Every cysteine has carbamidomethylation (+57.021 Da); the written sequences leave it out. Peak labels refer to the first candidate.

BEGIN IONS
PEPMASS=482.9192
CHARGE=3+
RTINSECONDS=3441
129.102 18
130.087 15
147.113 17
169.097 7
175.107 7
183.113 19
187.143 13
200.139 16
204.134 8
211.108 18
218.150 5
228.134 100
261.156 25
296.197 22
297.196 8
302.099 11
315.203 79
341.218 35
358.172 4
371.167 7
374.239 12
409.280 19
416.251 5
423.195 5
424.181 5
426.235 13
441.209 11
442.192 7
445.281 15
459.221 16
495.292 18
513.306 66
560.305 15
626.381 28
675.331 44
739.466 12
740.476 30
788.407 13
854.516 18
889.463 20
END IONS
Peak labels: y1 +K 147.11 | y2 +G 204.13 | y3 +G 261.16 | y4 +L 374.24 | y5 +A 445.28 | y6 +D 560.31 | y7 +D 675.33 | y9 +TL 889.46 | b5 459.22 | y1-H2O 129.10 | y1-NH3 130.09 | b5-H2O 441.21 | b5-NH3 442.19 | a2 175.11 | int DDA 302.10 | int TANA 358.17
First choice: TTANAVTLDDALGGK
Est. probability: 99%
Next best: none
Modified residues: none
Chemical formula: C60H103N17O24
Mass error: -0.3 ppm
Share of listed intensity explained: 30%
Bonds covered: 9 of 14
Protein: Cytosol aminopeptidase (loopin-1, Q7K2S9)
Location: 58-72
Measured neutral mass: 1445.736 Da
Probable second peptide in the scan: LNLLPTPAK/2 at m/z 483.80, with y2 218.15 | b2 228.13 | y3 315.20 | b3 341.22 | y4 416.25 | y5 513.31

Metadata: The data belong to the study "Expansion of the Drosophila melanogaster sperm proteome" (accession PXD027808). Sampled organism(s): Drosophila melanogaster. Cleavage enzyme: trypsin. Acquisition was done on Q Exactive.